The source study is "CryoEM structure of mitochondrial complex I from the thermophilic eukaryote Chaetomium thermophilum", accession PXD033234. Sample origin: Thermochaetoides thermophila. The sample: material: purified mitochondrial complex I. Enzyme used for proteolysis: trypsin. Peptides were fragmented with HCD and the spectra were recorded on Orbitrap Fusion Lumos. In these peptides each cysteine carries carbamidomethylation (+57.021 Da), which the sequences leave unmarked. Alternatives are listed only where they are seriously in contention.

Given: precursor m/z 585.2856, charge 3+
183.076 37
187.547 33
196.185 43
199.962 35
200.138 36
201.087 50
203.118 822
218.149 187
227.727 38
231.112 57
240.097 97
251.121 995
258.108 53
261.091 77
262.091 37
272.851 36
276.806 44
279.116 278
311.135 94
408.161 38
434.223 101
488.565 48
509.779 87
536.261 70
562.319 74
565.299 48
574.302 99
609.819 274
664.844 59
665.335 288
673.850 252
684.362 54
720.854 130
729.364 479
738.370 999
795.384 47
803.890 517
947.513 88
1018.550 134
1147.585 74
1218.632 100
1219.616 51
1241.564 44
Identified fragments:
m/z 218.149: y2 +AK
m/z 434.223: y4 +SE
m/z 562.319: y5 +K
m/z 947.513: y8 +EQK
m/z 1018.550: y9 +A
m/z 509.779: y9^2
m/z 1147.585: y10 +E
m/z 574.302: y10^2
m/z 1218.632: y11 +A
m/z 609.819: y11^2
m/z 673.850: y12^2 +Q
m/z 738.370: y13^2 +E
m/z 803.890: y14^2 +M
m/z 536.261: y14^3
m/z 279.116: b2 +FM
m/z 408.161: b3 +E
m/z 200.138: y2-H2O
m/z 565.299: y10-H2O^2
m/z 664.844: y12-H2O^2
m/z 665.335: y12-NH3^2
m/z 729.364: y13-H2O^2
m/z 795.384: y14-NH3^2
m/z 251.121: a2
m/z 183.076: AE-H2O internal
m/z 201.087: AE internal
m/z 240.097: EQ-H2O internal
m/z 258.108: EQ internal
m/z 261.091: ME internal
Sequence: FMEQAEAEQKKSEAK
Confidence: secure
Monoisotopic mass: 1752.8352 Da
Explained intensity: 78%
Cleavages seen: 10 of 14
Protein: ATP synthase subunit K, mitochondrial (CTHT_0036790, G0S7L8)
Location: 59-73
Precursor neutral mass: 1752.835 Da
Residues whose order the peaks leave open: E8-K10, S12-E13, A14-K15